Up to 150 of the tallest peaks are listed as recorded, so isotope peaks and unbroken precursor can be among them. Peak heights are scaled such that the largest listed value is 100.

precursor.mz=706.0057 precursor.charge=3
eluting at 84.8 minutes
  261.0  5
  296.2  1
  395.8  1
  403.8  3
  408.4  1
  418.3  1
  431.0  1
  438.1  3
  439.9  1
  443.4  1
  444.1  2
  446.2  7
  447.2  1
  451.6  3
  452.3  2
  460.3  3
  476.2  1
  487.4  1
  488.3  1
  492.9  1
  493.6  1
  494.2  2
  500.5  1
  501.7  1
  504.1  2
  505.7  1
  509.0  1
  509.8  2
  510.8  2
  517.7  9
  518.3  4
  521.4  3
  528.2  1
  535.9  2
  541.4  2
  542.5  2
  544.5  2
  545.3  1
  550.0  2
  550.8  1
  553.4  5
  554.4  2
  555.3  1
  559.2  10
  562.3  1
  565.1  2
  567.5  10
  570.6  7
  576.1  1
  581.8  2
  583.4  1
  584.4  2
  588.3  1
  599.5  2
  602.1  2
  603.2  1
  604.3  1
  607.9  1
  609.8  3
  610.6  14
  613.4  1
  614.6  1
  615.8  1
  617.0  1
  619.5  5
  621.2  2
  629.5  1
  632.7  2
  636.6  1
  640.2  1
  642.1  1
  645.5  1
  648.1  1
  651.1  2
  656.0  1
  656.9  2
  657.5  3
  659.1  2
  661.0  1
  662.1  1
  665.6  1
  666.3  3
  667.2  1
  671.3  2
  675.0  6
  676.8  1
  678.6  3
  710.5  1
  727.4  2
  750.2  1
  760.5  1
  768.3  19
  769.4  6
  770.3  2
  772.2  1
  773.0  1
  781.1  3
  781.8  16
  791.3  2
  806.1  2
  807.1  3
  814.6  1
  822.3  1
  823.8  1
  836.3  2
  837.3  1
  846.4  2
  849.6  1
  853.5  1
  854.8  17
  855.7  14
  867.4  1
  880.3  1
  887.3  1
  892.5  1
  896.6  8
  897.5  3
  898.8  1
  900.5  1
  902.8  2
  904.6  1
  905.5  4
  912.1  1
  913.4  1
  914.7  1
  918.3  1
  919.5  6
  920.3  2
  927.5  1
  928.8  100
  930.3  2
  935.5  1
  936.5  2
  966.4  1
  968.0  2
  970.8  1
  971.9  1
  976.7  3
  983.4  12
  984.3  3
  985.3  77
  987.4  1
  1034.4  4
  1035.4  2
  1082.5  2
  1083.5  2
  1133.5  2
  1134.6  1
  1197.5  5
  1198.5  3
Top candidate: FC[Carbamidomethyl]NRNNIDVSQGRFFLE, firm
Mods: carbamidomethylation on C2; Chemical formula: C92H138N28O28S; Intensity explained: 54%; Backbone bonds with an ion: 8 of 16; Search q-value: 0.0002; Protein match: UBX domain-containing protein 3 (ubx3, Q9UT81); Taxon: Schizosaccharomyces pombe; Observed mass: 2114.995 Da; Residues whose order the peaks leave open: F1-I7, G12-R13, L16-E17
Peak annotations: 261.0: y2; 517.7: b8++; 567.5: b9++; 599.5: y10++; 610.6: b10++; 768.3: y6; 769.4: y6 iso1; 781.8: b13++; 854.8: b14++; 928.8: b15++; 983.4: y8; 984.3: y8 iso1; 985.3: y16++ or b16++; 1034.4: b8; 1035.4: b8 iso1; 1082.5: y9; 1083.5: y9 iso1; 1133.5: b9; 1134.6: b9 iso1; 1197.5: y10; 1198.5: y10 iso1

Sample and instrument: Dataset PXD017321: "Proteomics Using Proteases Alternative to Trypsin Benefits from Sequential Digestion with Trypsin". The sample is from Schizosaccharomyces pombe OY26. Run on LTQ Orbitrap Elite, fragmented with CID. Fragment m/z values are accurate only to about 0.5.